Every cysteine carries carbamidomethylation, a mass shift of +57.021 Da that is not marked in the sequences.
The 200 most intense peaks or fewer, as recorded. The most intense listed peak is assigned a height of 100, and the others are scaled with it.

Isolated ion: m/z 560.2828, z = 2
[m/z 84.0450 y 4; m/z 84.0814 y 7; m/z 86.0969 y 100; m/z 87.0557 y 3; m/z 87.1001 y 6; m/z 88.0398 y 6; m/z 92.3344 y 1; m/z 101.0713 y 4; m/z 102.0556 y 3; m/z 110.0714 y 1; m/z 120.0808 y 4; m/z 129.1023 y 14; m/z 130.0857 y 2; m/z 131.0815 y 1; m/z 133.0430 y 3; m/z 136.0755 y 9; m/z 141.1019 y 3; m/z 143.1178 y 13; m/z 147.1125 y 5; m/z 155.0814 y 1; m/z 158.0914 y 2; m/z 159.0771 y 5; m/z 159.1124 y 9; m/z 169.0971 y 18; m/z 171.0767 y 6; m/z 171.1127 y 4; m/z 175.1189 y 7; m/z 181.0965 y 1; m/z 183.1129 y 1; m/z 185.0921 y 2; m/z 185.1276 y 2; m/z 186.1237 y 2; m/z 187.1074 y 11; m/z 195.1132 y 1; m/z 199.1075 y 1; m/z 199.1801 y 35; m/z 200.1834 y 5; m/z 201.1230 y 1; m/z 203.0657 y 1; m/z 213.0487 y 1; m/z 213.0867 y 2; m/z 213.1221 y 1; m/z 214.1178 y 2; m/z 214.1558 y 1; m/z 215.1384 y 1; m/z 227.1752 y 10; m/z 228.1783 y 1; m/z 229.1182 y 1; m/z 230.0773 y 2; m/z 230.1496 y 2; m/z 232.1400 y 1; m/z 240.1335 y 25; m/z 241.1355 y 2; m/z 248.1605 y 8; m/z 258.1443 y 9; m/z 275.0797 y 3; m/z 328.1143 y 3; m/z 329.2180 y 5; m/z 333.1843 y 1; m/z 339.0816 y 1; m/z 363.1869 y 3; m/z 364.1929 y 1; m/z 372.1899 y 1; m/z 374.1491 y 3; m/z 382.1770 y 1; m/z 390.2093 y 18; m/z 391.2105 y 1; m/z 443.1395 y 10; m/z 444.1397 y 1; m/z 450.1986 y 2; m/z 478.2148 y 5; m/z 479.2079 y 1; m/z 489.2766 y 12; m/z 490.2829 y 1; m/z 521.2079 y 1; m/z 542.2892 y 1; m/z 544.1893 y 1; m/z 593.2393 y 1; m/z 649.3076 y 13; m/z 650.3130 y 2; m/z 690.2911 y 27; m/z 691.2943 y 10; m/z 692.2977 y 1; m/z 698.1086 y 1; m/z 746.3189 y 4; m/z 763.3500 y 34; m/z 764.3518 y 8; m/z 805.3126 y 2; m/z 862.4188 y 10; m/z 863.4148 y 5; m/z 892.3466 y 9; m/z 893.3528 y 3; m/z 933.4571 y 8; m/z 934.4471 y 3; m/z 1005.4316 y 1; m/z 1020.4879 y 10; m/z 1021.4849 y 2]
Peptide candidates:
  VSAVNCVGTGR: confident
Chemical formula: C44H78N16O16S
Calculated monoisotopic mass: 1118.5502 Da
Intensity explained: 38%
Protein: Titin isoform X1 (ttn.2, A0AC58GHF7)
Position in protein: 25940-25950
Observed mass: 1118.551 Da
Residues whose order the peaks leave open: none
Ion assignments:
y1 +R 175.12
y2 +G 232.14
y3 +T 333.18
y4 +G 390.21
y5 +V 489.28
y6 +C 649.31
y7 +N 763.35
y7²⁺ 382.18
y8 +V 862.42
y9 +A 933.46
y10 +S 1020.49
b2 +VS 187.11
b3 +A 258.14
y1-NH3 158.09
y7-NH3 746.32
b2-H2O 169.10
b3-H2O 240.13
a2 159.11
a3 230.15
internal SAVN 372.19
internal VNC 374.15
immonium N 87.06
immonium C(cam) 133.04
b3-H2O+i 241.14
y4+i 391.21
y5+i 490.28
y6+i 650.31
y7+i 764.35
y8+i 863.41
y10+i 1021.48
Apparently also in the isolation window: ILSDPDDDTK, charge 2, m/z 559.76; its peaks: y1 147.11, b2 227.18, y2 248.16, y3 363.19, y4 478.21, y5 593.24, y6 690.29, y8 892.35, y9 1005.43

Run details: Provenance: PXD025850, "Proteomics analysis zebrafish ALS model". Taxonomy: Danio rerio. Recorded for this sample: material: whole larvae; time: 6 days post fertilization. Digest: trypsin. Note that the instrument was Q Exactive.